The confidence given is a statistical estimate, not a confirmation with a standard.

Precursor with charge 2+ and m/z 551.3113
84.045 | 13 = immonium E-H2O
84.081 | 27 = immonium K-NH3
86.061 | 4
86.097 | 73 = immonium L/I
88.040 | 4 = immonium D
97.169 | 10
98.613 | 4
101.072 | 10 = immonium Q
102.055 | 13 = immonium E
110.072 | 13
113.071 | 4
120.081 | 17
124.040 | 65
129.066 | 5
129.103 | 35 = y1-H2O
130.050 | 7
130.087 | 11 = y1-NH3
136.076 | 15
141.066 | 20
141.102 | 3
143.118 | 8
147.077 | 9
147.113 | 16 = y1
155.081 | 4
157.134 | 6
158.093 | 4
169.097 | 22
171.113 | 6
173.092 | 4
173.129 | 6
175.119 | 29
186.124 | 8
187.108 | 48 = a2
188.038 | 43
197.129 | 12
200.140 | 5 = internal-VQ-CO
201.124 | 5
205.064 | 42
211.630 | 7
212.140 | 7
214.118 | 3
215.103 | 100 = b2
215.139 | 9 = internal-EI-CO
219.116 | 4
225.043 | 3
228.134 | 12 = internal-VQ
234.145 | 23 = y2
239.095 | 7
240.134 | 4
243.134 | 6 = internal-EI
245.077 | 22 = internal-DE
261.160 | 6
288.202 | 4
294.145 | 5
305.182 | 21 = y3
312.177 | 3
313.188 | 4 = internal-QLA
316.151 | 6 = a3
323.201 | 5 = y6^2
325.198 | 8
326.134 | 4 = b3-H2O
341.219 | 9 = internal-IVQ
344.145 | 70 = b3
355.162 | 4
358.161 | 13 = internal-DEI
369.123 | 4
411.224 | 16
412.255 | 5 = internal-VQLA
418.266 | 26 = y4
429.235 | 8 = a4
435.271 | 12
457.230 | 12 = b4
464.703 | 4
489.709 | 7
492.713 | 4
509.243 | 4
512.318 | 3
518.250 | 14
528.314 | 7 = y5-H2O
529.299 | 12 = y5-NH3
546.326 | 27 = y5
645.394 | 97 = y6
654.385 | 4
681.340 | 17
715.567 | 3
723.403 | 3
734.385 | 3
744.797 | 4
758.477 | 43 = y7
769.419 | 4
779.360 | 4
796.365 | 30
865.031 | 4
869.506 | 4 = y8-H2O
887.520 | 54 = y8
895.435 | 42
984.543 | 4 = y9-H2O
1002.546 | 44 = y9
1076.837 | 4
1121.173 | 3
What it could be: {"VDEIVQLASK": "99%"}
Modified residues: none
Elemental formula: C48H84N12O17
Theoretical neutral mass: 1100.6077 Da
Precursor mass error: +0.3 ppm
Intensity explained: 59%
Cleavages seen: 9 of 9
Source protein: Alanine--tRNA ligase, cytoplasmic (AlaRS, Q9VLM8)
Location: 950-959
Precursor neutral mass: 1100.608 Da

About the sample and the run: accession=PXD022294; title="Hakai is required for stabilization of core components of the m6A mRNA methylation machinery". The sample was prepared from Drosophila melanogaster. Experimental condition: strain: S2R+; material: cells; genotype: control knockdown (lacZ dsRNA). Protease used: trypsin. The instrument in this experiment was Q Exactive Plus; ions were fragmented by HCD.